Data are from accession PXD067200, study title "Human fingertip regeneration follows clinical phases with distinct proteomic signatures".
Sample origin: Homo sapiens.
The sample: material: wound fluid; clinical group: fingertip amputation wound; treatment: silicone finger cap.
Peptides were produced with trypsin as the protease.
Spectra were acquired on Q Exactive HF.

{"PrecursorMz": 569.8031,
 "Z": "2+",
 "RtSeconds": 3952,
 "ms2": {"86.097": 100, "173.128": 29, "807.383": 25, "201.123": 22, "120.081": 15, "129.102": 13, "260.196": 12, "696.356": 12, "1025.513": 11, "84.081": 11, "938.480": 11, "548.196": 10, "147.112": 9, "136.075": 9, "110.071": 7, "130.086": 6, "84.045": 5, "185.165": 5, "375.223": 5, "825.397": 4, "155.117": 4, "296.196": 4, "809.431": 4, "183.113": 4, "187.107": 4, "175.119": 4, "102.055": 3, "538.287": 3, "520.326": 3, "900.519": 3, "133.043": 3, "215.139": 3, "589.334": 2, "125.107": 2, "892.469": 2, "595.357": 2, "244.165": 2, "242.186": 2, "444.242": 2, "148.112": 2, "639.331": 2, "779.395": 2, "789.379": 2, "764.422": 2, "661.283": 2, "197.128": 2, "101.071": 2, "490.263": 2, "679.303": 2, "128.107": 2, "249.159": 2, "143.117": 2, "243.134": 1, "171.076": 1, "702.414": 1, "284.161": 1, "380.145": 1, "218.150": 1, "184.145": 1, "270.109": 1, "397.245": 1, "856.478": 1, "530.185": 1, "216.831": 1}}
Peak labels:
mz,ion
147.11,y(1) +K
260.20,y(2) +L
375.22,y(3) +D
538.29,y(4) +Y
639.33,y(5) +T
696.36,y(6) +G
825.40,y(7) +T(fo)
938.48,y(8) +I
1025.51,y(9) +S
201.12,b(2) +LS
129.10,y(1)-H2O
130.09,y(1)-NH3
242.19,y(2)-H2O
807.38,y(7)-H2O
183.11,b(2)-H2O
296.20,b(3)-H2O
173.13,a(2)
215.14,int(IT(fo)-CO)
243.13,int(IT(fo))
380.15,int(TYD)
84.08,immonium K-NH3
86.10,immonium L/I
136.08,immonium Y
Shortlist:
#1 LSIT(fo)GTYDLK (0.90)
Modified residues: formylation on T4; Molecular formula: C51H83N11O18; Mass error: -0.1 ppm; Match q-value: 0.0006; Source protein: Alpha-1-antitrypsin (SERPINA1, P01009); Position in protein: 315-324; Stretches of unproven order: none